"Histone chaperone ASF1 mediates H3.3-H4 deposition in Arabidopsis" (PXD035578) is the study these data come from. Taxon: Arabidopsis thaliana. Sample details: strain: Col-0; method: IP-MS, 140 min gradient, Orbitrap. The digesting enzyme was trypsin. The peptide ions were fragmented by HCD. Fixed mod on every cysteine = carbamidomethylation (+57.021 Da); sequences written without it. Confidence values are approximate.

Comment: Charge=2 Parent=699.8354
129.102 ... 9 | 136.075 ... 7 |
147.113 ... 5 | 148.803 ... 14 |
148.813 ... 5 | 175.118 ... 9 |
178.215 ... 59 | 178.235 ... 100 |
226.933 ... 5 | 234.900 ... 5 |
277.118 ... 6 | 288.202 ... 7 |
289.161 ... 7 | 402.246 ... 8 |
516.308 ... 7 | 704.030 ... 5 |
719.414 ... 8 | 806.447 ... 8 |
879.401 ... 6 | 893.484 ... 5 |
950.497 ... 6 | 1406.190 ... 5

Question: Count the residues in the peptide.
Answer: Residue count: 14.

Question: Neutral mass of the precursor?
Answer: Take the m/z, subtract 1.00728, multiply what remains by 2, and you get 1397.656 Da.

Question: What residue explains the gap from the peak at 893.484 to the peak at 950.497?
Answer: Gap of 57.013 observed, consistent with residue mass 57.021 for glycine (G).

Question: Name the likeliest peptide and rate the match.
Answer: (-17.03)-QYSSGSSGFIIGGR
Chance of being right: 99%

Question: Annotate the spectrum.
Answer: 175.118 y1 | 289.161 y3 | 402.246 y4 | 719.414 y7 | 806.447 y8 | 893.484 y9 | 950.497 y10 | 136.075 imm Y

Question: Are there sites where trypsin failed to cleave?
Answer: None were missed.

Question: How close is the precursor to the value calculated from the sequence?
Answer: Against the calculated m/z of 699.8360, the error is -0.9 ppm.